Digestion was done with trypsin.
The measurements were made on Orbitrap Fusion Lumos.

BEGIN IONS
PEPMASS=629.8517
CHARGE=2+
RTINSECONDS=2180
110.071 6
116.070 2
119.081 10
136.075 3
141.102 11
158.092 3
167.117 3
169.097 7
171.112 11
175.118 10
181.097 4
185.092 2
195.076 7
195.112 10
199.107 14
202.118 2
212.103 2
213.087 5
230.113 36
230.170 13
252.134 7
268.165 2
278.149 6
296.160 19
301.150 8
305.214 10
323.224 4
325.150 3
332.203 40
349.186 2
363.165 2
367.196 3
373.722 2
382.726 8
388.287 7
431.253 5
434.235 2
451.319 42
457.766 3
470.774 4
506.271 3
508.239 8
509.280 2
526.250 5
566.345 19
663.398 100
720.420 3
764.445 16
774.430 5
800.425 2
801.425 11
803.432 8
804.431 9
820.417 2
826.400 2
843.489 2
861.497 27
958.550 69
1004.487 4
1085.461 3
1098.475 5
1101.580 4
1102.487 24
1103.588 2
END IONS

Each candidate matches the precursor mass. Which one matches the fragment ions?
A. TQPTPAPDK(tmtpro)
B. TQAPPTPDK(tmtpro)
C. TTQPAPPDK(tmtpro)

(B)
b and y ions matched: 4 for A, 10 for B and 3 for C.

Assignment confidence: 0.99
Fragment matches: 141.102 [int(AP-CO)]; 167.117 [int(PP-CO)]; 169.097 [int(AP)]; 171.112 [int(PT-CO)]; 181.097 [int(PT-H2O)]; 195.112 [int(PP)]; 199.107 [int(PT)]; 202.118 [a(2)]; 212.103 [b(2)-H2O]; 213.087 [b(2)-NH3]; 230.113 [b(2)]; 278.149 [int(PPT-H2O)]; 296.160 [int(PPT)]; 301.150 [b(3)]; 305.214 [cleaved tag]; 367.196 [int(APPT)]; 373.722 [y(4)-H2O++]; 382.726 [y(4)++]; 431.253 [y(5)++]; 451.319 [y(1)]; 470.774 [y(6)-H2O++]; 508.239 [int(PPTPD)]; 566.345 [y(2)]; 663.398 [y(3)]; 764.445 [y(4)]; 843.489 [y(5)-H2O]; 861.497 [y(5)]; 958.550 [y(6)]